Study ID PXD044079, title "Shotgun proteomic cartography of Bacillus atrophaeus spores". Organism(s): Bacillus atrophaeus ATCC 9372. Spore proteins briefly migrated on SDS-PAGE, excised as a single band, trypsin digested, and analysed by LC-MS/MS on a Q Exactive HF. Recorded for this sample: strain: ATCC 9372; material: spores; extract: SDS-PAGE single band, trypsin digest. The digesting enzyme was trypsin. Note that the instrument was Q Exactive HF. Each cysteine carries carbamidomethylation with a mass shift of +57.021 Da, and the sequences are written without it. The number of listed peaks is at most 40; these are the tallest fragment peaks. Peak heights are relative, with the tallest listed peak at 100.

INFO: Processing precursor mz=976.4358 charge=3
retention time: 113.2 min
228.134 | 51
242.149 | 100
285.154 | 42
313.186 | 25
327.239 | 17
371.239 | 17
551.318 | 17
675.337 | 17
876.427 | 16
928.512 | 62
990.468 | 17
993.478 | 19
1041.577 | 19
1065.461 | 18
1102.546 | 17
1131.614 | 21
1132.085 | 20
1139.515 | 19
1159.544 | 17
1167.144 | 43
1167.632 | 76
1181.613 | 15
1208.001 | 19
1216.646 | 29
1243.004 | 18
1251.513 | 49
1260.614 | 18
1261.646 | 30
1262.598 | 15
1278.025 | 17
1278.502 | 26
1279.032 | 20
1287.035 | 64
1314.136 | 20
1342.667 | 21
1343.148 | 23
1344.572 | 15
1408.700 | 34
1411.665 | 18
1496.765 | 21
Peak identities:
y10	1139.515
y22^2	1208.001
y23^2	1251.513
y24^2	1287.035
b3	242.149
y23-17^2	1243.004
y24-18^2	1278.025
Ranked matches:
1. GIAIASGNDSSVAMAEYISGSEEEFVQK with a calcium ion in place of two protons (+37.947 Da); the site is not settled - 0.40
2. something else - 0.60
Observed mass: 2926.286 Da